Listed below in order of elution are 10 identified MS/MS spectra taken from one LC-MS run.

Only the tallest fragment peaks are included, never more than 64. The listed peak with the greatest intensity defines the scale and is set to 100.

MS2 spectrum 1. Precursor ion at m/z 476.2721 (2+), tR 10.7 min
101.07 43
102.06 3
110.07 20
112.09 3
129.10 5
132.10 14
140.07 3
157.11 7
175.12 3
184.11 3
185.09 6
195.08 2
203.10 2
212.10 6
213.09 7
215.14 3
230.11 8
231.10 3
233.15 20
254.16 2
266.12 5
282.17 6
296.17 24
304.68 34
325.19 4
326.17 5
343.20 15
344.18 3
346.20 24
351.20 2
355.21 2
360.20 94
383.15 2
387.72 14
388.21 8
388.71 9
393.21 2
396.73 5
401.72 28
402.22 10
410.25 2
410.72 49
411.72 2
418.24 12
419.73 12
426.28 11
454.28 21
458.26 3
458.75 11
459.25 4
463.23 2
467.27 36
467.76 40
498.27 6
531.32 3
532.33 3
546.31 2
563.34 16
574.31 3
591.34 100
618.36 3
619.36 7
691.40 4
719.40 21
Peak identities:
132.10,y1 +L
233.15,y2 +T
498.27,y4 +HQ
254.16,b2 +RP
355.21,b3 +T
454.28,b4 +V
591.34,b5 +H
296.17,b5^2
719.40,b6 +Q
360.20,b6^2
410.72,b7^2 +T
215.14,y2-H2O
343.20,y3-H2O
344.18,y3-NH3
574.31,b5-NH3
351.20,b6-H2O^2
401.72,b7-H2O^2
402.22,b7-NH3^2
426.28,a4
563.34,a5
691.40,a6
467.27,prec-H2O^2
467.76,prec-NH3^2
212.10,internal-QT-H2O
230.11,internal-QT
266.12,internal-HQ
101.07,immonium Q
110.07,immonium H
112.09,immonium R-NH3
Possible sequences:
  RPTVHQTL (very high, 99%)
Elemental formula: C41H70N14O12
Protein match: Zinc finger MIZ domain-containing protein 1 (ZMIZ1, Q9ULJ6)
Organism: Homo sapiens
Precursor neutral mass: 950.530 Da
Order not shown by the fragments: R1-P2

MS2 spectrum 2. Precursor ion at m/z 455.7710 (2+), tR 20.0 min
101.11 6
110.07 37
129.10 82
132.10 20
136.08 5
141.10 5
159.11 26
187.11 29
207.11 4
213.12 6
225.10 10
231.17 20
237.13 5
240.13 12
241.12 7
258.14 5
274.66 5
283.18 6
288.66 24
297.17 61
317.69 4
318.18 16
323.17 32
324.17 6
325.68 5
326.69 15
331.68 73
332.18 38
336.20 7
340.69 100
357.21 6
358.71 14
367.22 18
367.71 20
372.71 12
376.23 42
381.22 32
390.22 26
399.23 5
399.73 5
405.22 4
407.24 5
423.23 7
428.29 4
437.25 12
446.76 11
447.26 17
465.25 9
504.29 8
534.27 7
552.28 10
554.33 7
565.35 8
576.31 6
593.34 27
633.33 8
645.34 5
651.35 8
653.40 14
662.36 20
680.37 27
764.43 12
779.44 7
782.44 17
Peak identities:
132.10,y1 +L
231.17,y2 +V
554.33,y5 +VHS
653.40,y6 +V
782.44,y7 +E
258.14,b2 +KE
357.21,b3 +V
593.34,b5 +VH
297.17,b5^2
680.37,b6 +S
340.69,b6^2
779.44,b7 +V
390.22,b7^2
437.25,y4-H2O
764.43,y7-H2O
240.13,b2-H2O
241.12,b2-NH3
576.31,b5-NH3
288.66,b5-NH3^2
662.36,b6-H2O
331.68,b6-H2O^2
332.18,b6-NH3^2
381.22,b7-H2O^2
101.11,a1
565.35,a5
446.76,prec-H2O^2
447.26,prec-NH3^2
159.11,internal-SV-CO
187.11,internal-SV
225.10,internal-HS
237.13,internal-VH
324.17,internal-VHS
336.20,internal-VVH
423.23,internal-VVHS
465.25,internal-EVVH
110.07,immonium H
Possible sequences:
  KEVVHSVL (very high, 99%)
Elemental formula: C41H71N11O12
Protein match: MAP kinase-activating death domain protein (MADD, Q8WXG6)
Organism: Homo sapiens
Precursor neutral mass: 909.527 Da
Order not shown by the fragments: V4-H5

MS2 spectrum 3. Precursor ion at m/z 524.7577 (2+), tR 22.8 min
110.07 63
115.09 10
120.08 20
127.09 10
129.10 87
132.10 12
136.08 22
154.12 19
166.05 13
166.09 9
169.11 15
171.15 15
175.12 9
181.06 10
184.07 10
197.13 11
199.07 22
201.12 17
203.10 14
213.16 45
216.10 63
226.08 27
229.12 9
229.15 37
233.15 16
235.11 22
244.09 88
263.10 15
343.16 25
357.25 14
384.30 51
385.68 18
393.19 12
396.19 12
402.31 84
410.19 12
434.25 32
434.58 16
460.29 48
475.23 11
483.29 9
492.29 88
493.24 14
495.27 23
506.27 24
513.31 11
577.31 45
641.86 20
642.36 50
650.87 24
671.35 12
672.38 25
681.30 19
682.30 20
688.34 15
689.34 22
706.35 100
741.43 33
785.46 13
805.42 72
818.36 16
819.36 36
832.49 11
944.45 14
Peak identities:
166.05,y1 +M[+15.9949]
393.19,y3 +RA
577.31,y5 +AL
706.35,y6 +E
805.42,y7 +V
244.09,b2 +NE
343.16,b3 +V
513.31,y5-CH4SO
642.36,y6-CH4SO
688.34,y6-H2O
741.43,y7-CH4SO
226.08,b2-H2O
216.10,a2
Possible sequences:
  NEVEALRAM[+15.9949] (very high, 99%)
Elemental formula: C42H73N13O16S
Protein match: Rab GTPase-activating protein 1-like (RABGAP1L, Q5R372)
Organism: Homo sapiens
Precursor neutral mass: 1047.501 Da
Order not shown by the fragments: N1-E2, A5-L6, R7-A8

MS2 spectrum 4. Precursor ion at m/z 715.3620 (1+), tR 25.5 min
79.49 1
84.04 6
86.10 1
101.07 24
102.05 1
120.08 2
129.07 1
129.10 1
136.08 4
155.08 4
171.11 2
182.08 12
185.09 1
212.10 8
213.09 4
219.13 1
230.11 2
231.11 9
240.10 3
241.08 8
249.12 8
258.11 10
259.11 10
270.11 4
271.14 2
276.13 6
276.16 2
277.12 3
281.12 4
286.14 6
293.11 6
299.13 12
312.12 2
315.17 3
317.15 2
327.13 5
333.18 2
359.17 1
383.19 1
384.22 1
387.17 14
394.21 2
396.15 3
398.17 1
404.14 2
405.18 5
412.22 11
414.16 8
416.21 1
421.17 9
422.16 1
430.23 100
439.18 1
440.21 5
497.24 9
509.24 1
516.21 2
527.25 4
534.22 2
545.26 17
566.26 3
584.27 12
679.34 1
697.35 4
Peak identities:
219.13,y2 +SL
276.16,y3 +G
333.18,y4 +G
430.23,y5 +P
545.26,y6 +D
171.11,b2 +VA
286.14,b3 +D
383.19,b4 +P
440.21,b5 +G
497.24,b6 +G
584.27,b7 +S
315.17,y4-H2O
412.22,y5-H2O
527.25,y6-H2O
566.26,b7-H2O
697.35,prec-H2O
155.08,internal-PG
185.09,internal-DP-CO
212.10,internal-PGG
213.09,internal-DP
270.11,internal-DPG
299.13,internal-PGGS
327.13,internal-DPGG
86.10,immonium L/I
Possible sequences:
  VADPGGSL (very high, 99%)
Elemental formula: C30H50N8O12
Protein match: Zinc finger and BTB domain-containing protein 38 (ZBTB38, Q8NAP3)
Organism: Homo sapiens
Precursor neutral mass: 714.355 Da
Order not shown by the fragments: V1-A2

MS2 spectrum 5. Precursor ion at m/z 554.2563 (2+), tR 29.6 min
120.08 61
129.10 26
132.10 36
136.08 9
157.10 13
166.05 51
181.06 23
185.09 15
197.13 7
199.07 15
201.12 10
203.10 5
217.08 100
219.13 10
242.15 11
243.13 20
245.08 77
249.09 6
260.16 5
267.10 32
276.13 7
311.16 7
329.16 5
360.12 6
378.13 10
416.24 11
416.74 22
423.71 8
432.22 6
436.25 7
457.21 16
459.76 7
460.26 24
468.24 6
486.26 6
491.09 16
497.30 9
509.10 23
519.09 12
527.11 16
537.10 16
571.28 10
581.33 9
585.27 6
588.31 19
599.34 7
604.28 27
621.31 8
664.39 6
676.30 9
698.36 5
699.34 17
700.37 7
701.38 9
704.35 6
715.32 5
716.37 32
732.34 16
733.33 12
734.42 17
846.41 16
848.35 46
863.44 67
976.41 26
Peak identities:
132.10,y1 +L
260.16,y2 +Q
588.31,y5 +RGD
716.37,y6 +Q
863.44,y7 +F
432.22,y7^2
245.08,b2 +DE
676.30,b5 +FQR
848.35,b7 +GD
976.41,b8 +Q
242.15,y2-H2O
243.13,y2-NH3
571.28,y5-NH3
698.36,y6-H2O
699.34,y6-NH3
846.41,y7-NH3
423.71,y7-NH3^2
715.32,b6-H2O
217.08,a2
276.13,internal-FQ
329.16,internal-RGD
457.21,internal-QRGD
120.08,immonium F
Possible sequences:
  DEFQRGDQL (very high, 99%)
Elemental formula: C46H70N14O18
Protein match: Zinc finger SWIM domain-containing protein 8 (ZSWIM8, A7E2V4)
Organism: Homo sapiens
Precursor neutral mass: 1106.498 Da
Order not shown by the fragments: D1-E2, G6-D7

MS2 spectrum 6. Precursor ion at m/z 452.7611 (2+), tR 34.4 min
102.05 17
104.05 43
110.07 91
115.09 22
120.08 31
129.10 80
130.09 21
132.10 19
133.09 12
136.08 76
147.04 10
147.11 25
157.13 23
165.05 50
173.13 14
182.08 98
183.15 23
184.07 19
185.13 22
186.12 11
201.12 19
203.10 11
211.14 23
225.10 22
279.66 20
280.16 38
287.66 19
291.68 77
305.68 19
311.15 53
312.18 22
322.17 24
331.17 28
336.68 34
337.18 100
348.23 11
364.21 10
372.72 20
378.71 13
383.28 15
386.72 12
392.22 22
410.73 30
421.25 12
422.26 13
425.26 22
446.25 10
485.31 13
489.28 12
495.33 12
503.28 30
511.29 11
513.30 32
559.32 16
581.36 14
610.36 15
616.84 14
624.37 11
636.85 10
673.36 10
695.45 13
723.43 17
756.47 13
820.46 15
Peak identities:
182.08,y1 +Y
392.22,y3 +PL
513.30,b5
610.36,b6 +P
305.68,b6^2
201.12,a2
485.31,a5
102.05,immonium E
136.08,immonium Y
Possible sequences:
  VEKGVPLY (high, 85%)
Elemental formula: C43H69N9O12
Protein match: Alpha-enolase (ENO1, P06733)
Organism: Homo sapiens
Precursor neutral mass: 903.508 Da
Order not shown by the fragments: V1-V5

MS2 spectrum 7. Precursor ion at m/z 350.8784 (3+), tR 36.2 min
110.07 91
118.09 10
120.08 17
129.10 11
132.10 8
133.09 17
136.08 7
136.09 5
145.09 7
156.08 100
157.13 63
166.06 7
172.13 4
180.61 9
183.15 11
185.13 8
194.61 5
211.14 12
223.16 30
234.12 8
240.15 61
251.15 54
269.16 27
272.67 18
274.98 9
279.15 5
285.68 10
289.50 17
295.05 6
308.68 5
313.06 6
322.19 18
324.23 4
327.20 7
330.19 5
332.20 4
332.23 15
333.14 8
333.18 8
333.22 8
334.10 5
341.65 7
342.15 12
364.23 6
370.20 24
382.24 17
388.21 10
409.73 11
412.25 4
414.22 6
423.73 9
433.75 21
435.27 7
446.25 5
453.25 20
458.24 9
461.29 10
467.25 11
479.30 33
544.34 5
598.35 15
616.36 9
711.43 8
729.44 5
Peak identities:
156.08,y1 +H
269.16,y2 +L
382.24,y3 +L
479.30,y4 +P
240.15,y4^2
616.36,y5 +H
308.68,y5^2
729.44,y6 +L
433.75,y7^2 +H
289.50,y7^3
327.20,y8^3 +L
185.13,b2 +AL
322.19,b3 +H
435.27,b4 +L
251.15,y2-H2O
364.23,y3-H2O
461.29,y4-H2O
157.13,a2
183.15,internal-PL-CO
211.14,internal-PL
324.23,internal-PLL
388.21,internal-HLH
110.07,immonium H
Possible sequences:
  ALHLHPLLH (very high, 99%)
Elemental formula: C50H79N15O10
Protein match: G patch domain-containing protein 8 (GPATCH8, Q9UKJ3)
Organism: Homo sapiens
Precursor neutral mass: 1049.613 Da
Order not shown by the fragments: none

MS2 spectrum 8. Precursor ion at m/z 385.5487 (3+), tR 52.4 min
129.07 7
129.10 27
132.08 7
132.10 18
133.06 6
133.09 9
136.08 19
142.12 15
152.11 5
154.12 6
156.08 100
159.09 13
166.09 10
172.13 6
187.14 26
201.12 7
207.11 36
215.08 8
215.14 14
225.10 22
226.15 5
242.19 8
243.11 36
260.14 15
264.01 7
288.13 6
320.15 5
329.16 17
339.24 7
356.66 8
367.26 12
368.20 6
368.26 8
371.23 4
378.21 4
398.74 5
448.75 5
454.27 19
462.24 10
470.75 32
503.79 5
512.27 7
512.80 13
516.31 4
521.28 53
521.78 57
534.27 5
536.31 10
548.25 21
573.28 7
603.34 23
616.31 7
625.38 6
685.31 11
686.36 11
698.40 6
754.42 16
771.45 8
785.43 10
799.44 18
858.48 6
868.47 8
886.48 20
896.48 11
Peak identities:
156.08,y1 +H
243.11,y2 +S
625.38,y5 +RII
754.42,y6 +E
470.75,y7^2 +W
521.28,y8^2 +T
215.14,b2 +IT
686.36,b5 +WER
799.44,b6 +I
225.10,y2-H2O
462.24,y7-NH3^2
512.27,y8-H2O^2
187.14,a2
771.45,a6
573.28,internal-TWER
159.09,immonium W
521.78,y8^2+i
Possible sequences:
  ITWERIISH (very high, 99%)
Elemental formula: C53H83N15O14
Protein match: Phosphatidylserine synthase 1 (PTDSS1, P48651)
Organism: Homo sapiens
Precursor neutral mass: 1153.624 Da
Order not shown by the fragments: none

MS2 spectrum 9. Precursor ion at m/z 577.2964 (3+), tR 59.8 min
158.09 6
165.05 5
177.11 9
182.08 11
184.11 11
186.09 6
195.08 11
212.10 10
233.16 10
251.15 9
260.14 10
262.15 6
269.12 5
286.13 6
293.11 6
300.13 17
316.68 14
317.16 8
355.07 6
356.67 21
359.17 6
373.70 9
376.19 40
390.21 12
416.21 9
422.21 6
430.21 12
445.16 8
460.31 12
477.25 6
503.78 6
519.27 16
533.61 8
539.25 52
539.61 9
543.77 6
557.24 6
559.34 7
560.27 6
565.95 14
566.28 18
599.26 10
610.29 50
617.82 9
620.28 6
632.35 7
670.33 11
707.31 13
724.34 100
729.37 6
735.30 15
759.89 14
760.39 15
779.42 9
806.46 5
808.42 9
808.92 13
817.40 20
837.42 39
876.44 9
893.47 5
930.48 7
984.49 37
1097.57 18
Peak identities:
262.15,y2 +SR
376.19,y3 +N
539.25,y4 +Y
610.29,y5 +A
724.34,y6 +N
837.42,y7 +I
984.49,y8 +F
1097.57,y9 +L
617.82,y10^2 +H
759.89,y13^2 +GNL
808.42,y14^2 +P
212.10,b2 +NP
269.12,b3 +G
317.16,b6^2 +NLH
373.70,b7^2 +L
503.78,b9^2 +FI
158.09,y1-NH3
359.17,y3-NH3
707.31,y6-NH3
195.08,b2-NH3
729.37,b7-NH3
876.44,b8-NH3
184.11,a2
186.09,internal-NA
251.15,internal-LH
422.21,internal-GNLH
519.27,internal-PGNLH
632.35,internal-PGNLHL
760.39,y13^2+i
808.92,y14^2+i
Possible sequences:
  NPGNLHLFINAYNSR (very high, 99%)
Elemental formula: C77H116N24O22
Protein match: Protein NDRG1 (NDRG1, Q92597)
Organism: Homo sapiens
Precursor neutral mass: 1728.867 Da
Order not shown by the fragments: N4-L5, S14-R15

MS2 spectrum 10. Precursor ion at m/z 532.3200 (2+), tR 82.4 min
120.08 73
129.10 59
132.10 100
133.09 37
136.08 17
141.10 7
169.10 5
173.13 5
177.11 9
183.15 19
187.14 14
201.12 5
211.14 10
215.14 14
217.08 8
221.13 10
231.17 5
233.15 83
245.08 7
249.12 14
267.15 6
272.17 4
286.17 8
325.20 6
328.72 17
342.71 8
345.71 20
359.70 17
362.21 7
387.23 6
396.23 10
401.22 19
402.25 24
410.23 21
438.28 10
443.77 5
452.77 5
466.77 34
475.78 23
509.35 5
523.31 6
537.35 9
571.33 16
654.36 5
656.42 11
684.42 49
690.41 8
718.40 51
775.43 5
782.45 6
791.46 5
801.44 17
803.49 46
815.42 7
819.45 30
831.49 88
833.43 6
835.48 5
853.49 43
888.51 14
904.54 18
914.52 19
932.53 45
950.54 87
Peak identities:
132.10,y1 +L
233.15,y2 +T
782.45,y6
853.49,y7 +A
950.54,y8 +P
475.78,y8^2
211.14,b2 +LP
438.28,b4 +AR
537.35,b5 +V
684.42,b6 +F
342.71,b6^2
831.49,b7 +F
932.53,b8 +T
466.77,b8^2
215.14,y2-H2O
362.21,y3-H2O
835.48,y7-H2O
914.52,b8-H2O
183.15,a2
509.35,a5
656.42,a6
803.49,a7
904.54,a8
523.31,prec-H2O^2
141.10,internal-PA-CO
169.10,internal-PA
221.13,internal-FT-CO
249.12,internal-FT
325.20,internal-PAR
571.33,internal-PARVF
718.40,internal-PARVFF
120.08,immonium F
Possible sequences:
  LPARVFFTL (very high, 99%)
Elemental formula: C53H82N12O11
Protein match: 2,4-dienoyl-CoA reductase [(3E)-enoyl-CoA-producing], mitochondrial (DECR1, Q16698)
Organism: Homo sapiens
Precursor neutral mass: 1062.625 Da
Order not shown by the fragments: none

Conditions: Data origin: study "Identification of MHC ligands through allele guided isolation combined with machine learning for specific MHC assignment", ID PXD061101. Taxon: Homo sapiens. The study tests how the acetonitrile concentration used to elute MHC class I ligands from C18 cartridges changes which ligands are recovered, including modified peptides and allele-specific ligands. Immunoprecipitated MHC eluates from one cell line lysate were split and eluted with 5%, 20%, 35%, 50% acetonitrile or a sequential mix. The data also support a new MHC class I ligand prediction algorithm. Recorded for this sample: strain: LP-1; material: cell line MHC class I immunopeptides; extract: 50% acetonitrile C18 elution. Measurement was carried out with no protease digestion. The fragmentation method was HCD, and the measurements were made on Q Exactive.